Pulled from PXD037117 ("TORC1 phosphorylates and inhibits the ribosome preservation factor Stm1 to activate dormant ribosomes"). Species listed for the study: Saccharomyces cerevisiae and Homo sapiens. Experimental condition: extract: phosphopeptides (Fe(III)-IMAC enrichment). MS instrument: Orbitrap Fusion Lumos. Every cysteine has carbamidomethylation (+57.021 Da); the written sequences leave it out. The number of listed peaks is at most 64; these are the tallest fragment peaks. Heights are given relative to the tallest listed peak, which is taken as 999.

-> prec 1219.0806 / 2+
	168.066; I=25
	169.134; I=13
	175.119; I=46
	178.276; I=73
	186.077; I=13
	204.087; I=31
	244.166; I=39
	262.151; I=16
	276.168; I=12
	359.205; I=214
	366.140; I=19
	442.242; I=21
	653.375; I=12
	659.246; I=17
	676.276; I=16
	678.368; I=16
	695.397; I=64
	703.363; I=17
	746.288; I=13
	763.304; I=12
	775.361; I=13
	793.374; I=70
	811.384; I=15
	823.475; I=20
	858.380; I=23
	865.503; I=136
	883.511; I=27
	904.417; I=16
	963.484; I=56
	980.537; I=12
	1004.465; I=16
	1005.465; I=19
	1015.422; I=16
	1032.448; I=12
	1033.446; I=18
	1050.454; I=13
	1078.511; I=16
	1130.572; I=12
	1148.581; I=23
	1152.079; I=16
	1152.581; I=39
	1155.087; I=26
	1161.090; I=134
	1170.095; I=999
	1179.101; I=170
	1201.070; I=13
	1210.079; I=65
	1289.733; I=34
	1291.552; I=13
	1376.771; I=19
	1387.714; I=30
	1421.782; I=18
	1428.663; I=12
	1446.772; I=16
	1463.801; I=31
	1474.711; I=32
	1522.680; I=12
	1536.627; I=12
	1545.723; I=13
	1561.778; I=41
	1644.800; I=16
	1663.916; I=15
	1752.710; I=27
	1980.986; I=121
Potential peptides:
- AGMSSNQSISSPVLDAVPRT(ph)PSR [98%]
PTMs: phosphorylation on T20
Precursor error: -0.1 ppm
Matched intensity: 69%
Bonds covered: 11 of 22
Residues the ladder does not order: A1-Q7, P12-L14, P18-T20
Assignments:
ion	m/z
y1+	175.119
y2+	262.151
y3+	359.205
y4-H3PO4+	442.242
b7-NH3+	659.246
b7+	676.276
y6-H3PO4+	695.397
b8-NH3+	746.288
b8+	763.304
y6-H2O+	775.361
y6+	793.374
b9-H2O+	858.380
y8-H3PO4+	865.503
y8+	963.484
y9-H3PO4+	980.537
b11-H2O+	1032.448
b11+	1050.454
y9+	1078.511
prec-H3PO4++	1170.095
prec-H2O++	1210.079
y12-H3PO4+	1289.733
y13-H3PO4+	1376.771
y12+	1387.714
y14-H3PO4+	1463.801
b16+	1545.723
y14+	1561.778
b17+	1644.800
y16-H3PO4+	1663.916
b20-H3PO4+	1980.986